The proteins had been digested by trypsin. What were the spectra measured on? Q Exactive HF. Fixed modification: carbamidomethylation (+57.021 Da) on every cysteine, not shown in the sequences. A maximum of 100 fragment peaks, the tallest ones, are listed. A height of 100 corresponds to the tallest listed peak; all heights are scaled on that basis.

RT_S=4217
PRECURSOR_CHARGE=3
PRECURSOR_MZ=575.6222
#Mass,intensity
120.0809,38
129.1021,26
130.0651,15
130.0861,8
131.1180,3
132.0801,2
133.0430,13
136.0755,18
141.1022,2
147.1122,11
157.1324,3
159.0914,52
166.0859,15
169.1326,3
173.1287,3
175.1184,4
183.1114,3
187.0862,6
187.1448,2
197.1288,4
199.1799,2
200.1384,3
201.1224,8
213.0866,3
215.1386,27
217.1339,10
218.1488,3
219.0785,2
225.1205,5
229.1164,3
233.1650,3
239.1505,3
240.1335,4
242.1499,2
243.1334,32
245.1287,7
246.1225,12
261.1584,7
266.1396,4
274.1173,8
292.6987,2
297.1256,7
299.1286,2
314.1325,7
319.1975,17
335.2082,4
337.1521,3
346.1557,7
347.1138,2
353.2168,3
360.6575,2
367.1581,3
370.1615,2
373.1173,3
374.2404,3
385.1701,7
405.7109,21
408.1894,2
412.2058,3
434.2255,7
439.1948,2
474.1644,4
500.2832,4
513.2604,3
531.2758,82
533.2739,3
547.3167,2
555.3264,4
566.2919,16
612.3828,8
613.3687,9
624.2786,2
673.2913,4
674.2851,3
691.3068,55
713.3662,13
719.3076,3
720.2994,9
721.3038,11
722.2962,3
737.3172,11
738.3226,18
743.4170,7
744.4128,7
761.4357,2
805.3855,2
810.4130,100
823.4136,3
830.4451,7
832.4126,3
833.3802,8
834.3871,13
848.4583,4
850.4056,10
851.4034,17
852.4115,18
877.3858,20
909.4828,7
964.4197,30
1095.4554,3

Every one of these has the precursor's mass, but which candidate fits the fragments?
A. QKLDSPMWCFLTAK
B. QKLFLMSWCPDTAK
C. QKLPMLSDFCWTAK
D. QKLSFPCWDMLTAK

Select B (QKLFLMSWCPDTAK). Matched b and y ions by option: 3 for A, 14 for B, 3 for C and 3 for D.

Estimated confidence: confident, 99%
Peak assignments:
mz,ion
120.0809,b(2)-H2O++
129.1021,y(1)-H2O
130.0861,y(1)-NH3
133.0430,Imm-C(cam)
147.1122,y(1)
159.0914,Imm-W
200.1384,y(2)-H2O
201.1224,y(2)-NH3
213.0866,internal PD
217.1339,internal LM-CO
218.1488,y(2)
219.0785,internal MS
233.1650,internal LF-CO
239.1505,b(2)-H2O
240.1335,b(2)-NH3
245.1287,internal LM
246.1225,internal SW-CO
261.1584,internal LF
266.1396,y(5)++
274.1173,internal SW
314.1325,internal PDT
319.1975,y(3)
337.1521,y(6)-H2O++
346.1557,y(6)++
347.1138,internal WC
353.2168,b(3)-NH3
373.1173,internal CPD
374.2404,internal LFL
385.1701,internal PDTA
434.2255,y(4)
439.1948,y(7)++
474.1644,internal CPDT
500.2832,b(4)-NH3
513.2604,y(5)-H2O
531.2758,y(5)
612.3828,b(5)-H2O
613.3687,b(5)-NH3
673.2913,y(6)-H2O
674.2851,y(6)-NH3
691.3068,y(6)
743.4170,b(6)-H2O
744.4128,b(6)-NH3
761.4357,b(6)
830.4451,b(7)-H2O
848.4583,b(7)
877.3858,y(7)
964.4197,y(8)
1095.4554,y(9)